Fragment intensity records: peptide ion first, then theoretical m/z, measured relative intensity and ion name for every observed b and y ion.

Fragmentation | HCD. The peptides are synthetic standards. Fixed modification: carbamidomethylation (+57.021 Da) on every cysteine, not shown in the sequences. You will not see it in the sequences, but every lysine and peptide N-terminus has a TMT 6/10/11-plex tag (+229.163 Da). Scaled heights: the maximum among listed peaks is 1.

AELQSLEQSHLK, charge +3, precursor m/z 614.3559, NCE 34
301.207; 0.11 b1
313.713; 0.46 y3 2+
357.229; 0.25 y4 2+
376.276; 0.83 y1
421.258; 0.17 y5 2+
430.250; 0.21 b2
485.780; 0.14 y6 2+
489.360; 1.00 y2
543.334; 0.21 b3
626.419; 0.52 y3
671.393; 0.32 b4
676.854; 0.26 b10 2+
713.451; 0.38 y4
758.425; 0.49 b5
841.509; 0.17 y5
871.509; 0.25 b6
1000.551; 0.23 b7
1128.610; 0.15 b8
1215.642; 0.30 b9

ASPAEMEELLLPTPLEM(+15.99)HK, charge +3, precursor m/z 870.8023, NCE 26
301.207; 0.01 b1
330.689; 0.01 y3 2+
376.276; 0.07 y1
388.239; 0.05 b2
395.210; 0.02 y4 2+
500.278; 0.36 y6 2+
513.335; 0.07 y2
550.802; 0.02 y7 2+
556.329; 0.05 b4
599.329; 0.47 y8 2+
655.871; 0.15 y9 2+
660.370; 0.05 y3
685.372; 0.31 b5
712.413; 0.02 y10 2+
768.955; 0.01 y11 2+
789.413; 0.04 y4
816.412; 0.21 b6
902.497; 0.01 y5
945.455; 0.11 b7
999.549; 0.21 y6
1074.497; 0.55 b8
1100.597; 0.06 y7
1187.582; 0.33 b9
1197.650; 1.00 y8
1300.666; 0.31 b10
1310.734; 0.11 y9
1413.750; 0.24 b11
1423.818; 0.03 y10
1611.850; 0.01 b13

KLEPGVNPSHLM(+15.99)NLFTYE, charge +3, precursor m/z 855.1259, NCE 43
148.060; 0.05 y1
294.218; 0.08 b1 2+
311.124; 0.09 y2
350.760; 0.06 b2 2+
415.281; 0.39 b3 2+
463.807; 0.04 b4 2+
492.318; 0.29 b5 2+
541.852; 0.32 b6 2+
587.428; 0.12 b1
598.874; 1.00 b7 2+
647.400; 0.09 b8 2+
690.916; 0.44 b9 2+
700.512; 0.06 b2
759.446; 0.06 b10 2+
815.988; 0.01 b11 2+
829.555; 0.21 b3
983.629; 0.05 b5
1082.697; 0.05 b6
1196.740; 0.09 b7
1380.825; 0.02 b9

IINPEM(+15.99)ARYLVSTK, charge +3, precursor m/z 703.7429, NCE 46
343.254; 1.00 b1
376.276; 0.52 y1
456.338; 0.51 b2
477.323; 0.24 y2
548.340; 0.04 y7 2+
564.355; 0.54 y3
570.381; 0.99 b3
583.858; 0.12 y8 2+
663.424; 0.32 y4
667.434; 0.05 b4
773.437; 0.02 b11 2+
776.508; 0.15 y5
796.477; 0.19 b5
867.477; 0.02 b13 2+
939.571; 0.12 y6
1545.866; 0.03 b11
1733.946; 0.05 b13

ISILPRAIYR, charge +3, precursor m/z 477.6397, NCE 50
175.119; 0.47 y1
338.182; 0.08 y2
343.254; 0.50 b1
388.232; 0.02 y6 2+
430.286; 1.00 b2
451.266; 0.05 y3
455.308; 0.07 b6 2+
522.303; 0.13 y4
543.370; 0.20 b3
656.454; 0.09 b4
909.608; 0.01 b6

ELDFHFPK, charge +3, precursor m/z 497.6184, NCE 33
237.168; 0.06 y2 2+
310.702; 0.02 y3 2+
359.213; 0.01 b1
376.276; 0.13 y1
379.232; 0.03 y4 2+
436.229; 0.46 b5 2+
452.766; 0.05 y5 2+
473.328; 1.00 y2
509.763; 0.06 b6 2+
587.324; 0.35 b3
620.397; 0.17 y3
734.392; 0.47 b4
871.451; 0.05 b5

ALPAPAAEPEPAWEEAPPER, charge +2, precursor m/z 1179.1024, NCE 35
175.119; 0.10 y1
301.207; 1.00 b1
401.214; 0.02 y3
414.291; 0.92 b2
498.267; 0.31 y4
511.344; 0.12 b3
569.304; 0.30 y5
582.381; 0.33 b4
591.283; 0.02 y10 2+
679.434; 0.02 b5
698.347; 0.09 y6
704.331; 0.02 y12 2+
750.471; 0.07 b6
821.508; 0.08 b7
827.389; 0.04 y7
888.415; 0.03 y16 2+
950.551; 0.17 b8
1013.469; 0.04 y8
1176.646; 0.08 b10
1181.559; 0.41 y10
1310.601; 0.02 y11
1407.654; 0.62 y12
1536.697; 0.07 y13
1607.734; 0.09 y14
1678.771; 0.05 y15
1775.823; 0.28 y16
1788.901; 0.02 b15
1846.861; 0.05 y17
1859.938; 0.02 b16
1943.913; 0.33 y18

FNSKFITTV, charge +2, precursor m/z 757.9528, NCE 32
219.134; 0.04 y2
320.182; 0.02 y3
377.239; 0.13 b1
468.289; 0.15 b4 2+
491.282; 0.06 b2
541.824; 0.46 b5 2+
578.314; 0.04 b3
598.366; 1.00 b6 2+
648.889; 0.82 b7 2+
699.413; 0.54 b8 2+
935.571; 0.02 b4
937.592; 0.03 y6
1024.624; 0.05 y7
1082.640; 0.03 b5
1138.667; 0.10 y8
1195.724; 0.03 b6

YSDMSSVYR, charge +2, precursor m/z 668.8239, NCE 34
175.119; 1.00 y1
393.234; 0.08 b1
595.292; 0.31 b3
742.355; 0.31 y6
900.397; 0.15 b6
944.414; 0.08 y8
999.465; 0.08 b7
1162.529; 0.08 b8

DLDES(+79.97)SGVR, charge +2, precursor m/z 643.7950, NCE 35
175.119; 1.00 y1
274.187; 0.04 y2
331.209; 0.09 y3
345.197; 0.27 b1
418.241; 0.25 y4
458.281; 0.09 b2
573.308; 0.75 b3
702.351; 0.13 b4